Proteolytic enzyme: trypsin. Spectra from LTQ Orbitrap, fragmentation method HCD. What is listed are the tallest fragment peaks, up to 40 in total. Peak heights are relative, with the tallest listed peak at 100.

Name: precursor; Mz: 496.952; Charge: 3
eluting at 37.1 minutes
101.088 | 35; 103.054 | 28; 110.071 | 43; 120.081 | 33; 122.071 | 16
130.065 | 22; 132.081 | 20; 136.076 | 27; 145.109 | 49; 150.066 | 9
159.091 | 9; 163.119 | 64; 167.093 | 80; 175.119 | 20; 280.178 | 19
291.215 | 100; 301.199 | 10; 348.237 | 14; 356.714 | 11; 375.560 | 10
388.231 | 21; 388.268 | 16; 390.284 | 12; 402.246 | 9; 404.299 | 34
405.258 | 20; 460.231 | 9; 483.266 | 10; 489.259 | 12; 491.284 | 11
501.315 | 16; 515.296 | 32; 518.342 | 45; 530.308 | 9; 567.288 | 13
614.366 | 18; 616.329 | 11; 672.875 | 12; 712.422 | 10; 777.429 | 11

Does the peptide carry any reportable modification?
Yes, list an iTRAQ 4-plex tag on the N-terminus, carbamidomethylation on H7 and an iTRAQ 4-plex tag on K10.

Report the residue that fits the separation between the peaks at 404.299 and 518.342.
Peak-to-peak difference 114.043; matches asparagine (N), residue mass 114.043.

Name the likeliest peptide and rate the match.
[iTRAQ4plex]-IGAEVYH[Carbamidomethyl]NLK[iTRAQ4plex] (confidence 90%)

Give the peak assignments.
- y(1), 291.215
- y(2), 404.299
- y(3), 518.342
- y(4), 712.422
- y(4)²⁺, 356.714
- y(9)²⁺, 616.329
- b(4), 515.296
- b(5), 614.366
- b(6), 777.429
- y(3)-NH3, 501.315
- imm. H, 110.071
- imm. Y, 136.076
- cleaved tag, 145.109

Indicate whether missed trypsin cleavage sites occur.
Zero missed sites.

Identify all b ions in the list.
b4, b5 and b6.

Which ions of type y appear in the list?
y1, y2, y3, y4 and y9.